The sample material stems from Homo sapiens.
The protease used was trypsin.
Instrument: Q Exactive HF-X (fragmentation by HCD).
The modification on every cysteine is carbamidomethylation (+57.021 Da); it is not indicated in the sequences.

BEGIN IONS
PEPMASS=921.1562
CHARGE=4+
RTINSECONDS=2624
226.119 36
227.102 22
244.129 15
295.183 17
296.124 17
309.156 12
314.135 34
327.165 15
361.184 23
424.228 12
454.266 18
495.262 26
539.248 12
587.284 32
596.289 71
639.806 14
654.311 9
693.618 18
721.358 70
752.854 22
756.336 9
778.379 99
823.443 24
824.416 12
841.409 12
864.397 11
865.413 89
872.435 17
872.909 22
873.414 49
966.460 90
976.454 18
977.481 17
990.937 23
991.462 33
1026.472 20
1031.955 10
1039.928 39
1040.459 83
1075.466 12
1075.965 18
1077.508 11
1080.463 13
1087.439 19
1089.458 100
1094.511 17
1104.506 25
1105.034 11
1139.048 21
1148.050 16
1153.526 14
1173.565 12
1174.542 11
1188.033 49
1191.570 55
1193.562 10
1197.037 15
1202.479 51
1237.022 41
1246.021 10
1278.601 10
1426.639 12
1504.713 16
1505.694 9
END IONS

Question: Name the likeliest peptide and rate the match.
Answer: AR[+6.0201]R[+6.0201]S[+79.9663]S[+79.9663]EEVDGQHPAQEEVPESPQTSGPEAENR[+6.0201]
Assignment confidence: 0.99

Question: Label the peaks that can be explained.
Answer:
1089.458: b18(2+)
778.379: y7
966.460: y9
865.413: y8
596.289: y11(2+)
721.358: y6
1191.570: y11
1202.479: b9
1237.022: b21-H2O(2+)
1039.928: b17(2+)
226.119: internal PQ
314.135: internal PES
587.284: y11-H2O(2+)
495.262: y4
361.184: y6(2+)
990.937: b17-H3PO4(2+)
227.102: internal PE
752.854: y14(2+)
1087.439: b8
693.618: b17(3+)
1094.511: y10
296.124: internal PES-H2O
295.183: y2
1504.713: y14
1197.037: b21-H3PO4(2+)
327.165: internal PQT
1153.526: b20-H3PO4(2+)
639.806: y12(2+)
1080.463: b18-H2O(2+)
309.156: internal PQT-H2O
424.228: y3
1173.565: y11-H2O
539.248: y10-NH3(2+)
1426.639: b12-H3PO4
1174.542: y11-NH3
1246.021: b21(2+)
1278.601: y12
654.311: internal PAQEEV

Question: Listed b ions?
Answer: b8, b9, b17, b18 and b21.

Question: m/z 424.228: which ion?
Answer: The signal at m/z 424.228 is annotated y3: the last 3 residues (ENR), charge 1+.

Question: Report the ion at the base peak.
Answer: Ion b18(2+) is the peak at m/z 1089.458: the first 18 residues (ARRSSEEVDGQHPAQEEV), charge 2+.

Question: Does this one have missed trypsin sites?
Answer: No, none.